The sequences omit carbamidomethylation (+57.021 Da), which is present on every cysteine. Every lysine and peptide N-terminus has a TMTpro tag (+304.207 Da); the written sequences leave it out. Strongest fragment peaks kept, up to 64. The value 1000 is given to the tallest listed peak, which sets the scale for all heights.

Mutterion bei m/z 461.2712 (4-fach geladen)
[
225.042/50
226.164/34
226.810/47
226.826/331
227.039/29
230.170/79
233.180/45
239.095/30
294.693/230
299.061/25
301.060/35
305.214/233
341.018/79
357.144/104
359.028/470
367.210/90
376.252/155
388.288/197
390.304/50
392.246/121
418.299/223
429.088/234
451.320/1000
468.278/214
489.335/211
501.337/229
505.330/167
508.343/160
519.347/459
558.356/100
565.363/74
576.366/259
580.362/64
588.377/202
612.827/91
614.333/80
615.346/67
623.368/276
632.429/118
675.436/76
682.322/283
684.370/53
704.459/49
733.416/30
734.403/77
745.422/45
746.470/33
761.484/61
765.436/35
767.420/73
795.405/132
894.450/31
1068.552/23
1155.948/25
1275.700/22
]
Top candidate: SIAVASTM[Oxidation]GPGVK
How sure: confident
Close rivals: n/a
Modifications: oxidation on M8 | Formula: C68[13C]14H142N16[15N]4O24S | Calculated mass: 1841.0578 Da | Source protein: Large ribosomal subunit protein uL1 (rplA, Q6MJ04) | Position in protein: 209-221 | Protein's organism: Bdellovibrio bacteriovorus | Precursor neutral mass: 1841.056 Da
Peak annotations: 226.164 y1^2+; 305.214 cleaved tag; 392.246 b1; 451.320 y1; 505.330 b2; 558.356 b3-H2O; 576.366 b3; 675.436 b4; 704.459 y4; 746.470 b5; 761.484 y5

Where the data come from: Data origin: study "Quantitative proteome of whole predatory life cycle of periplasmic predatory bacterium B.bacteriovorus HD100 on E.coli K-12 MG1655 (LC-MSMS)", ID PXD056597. The sample was sourced from Bdellovibrio bacteriovorus HD100. The sample: strain: HD100 and K-12 MG1655; material: cell pellet; genotype: wild type; medium: Ca/HEPES buffer. Protease used: trypsin. Mass spectrometer: Orbitrap Fusion Lumos.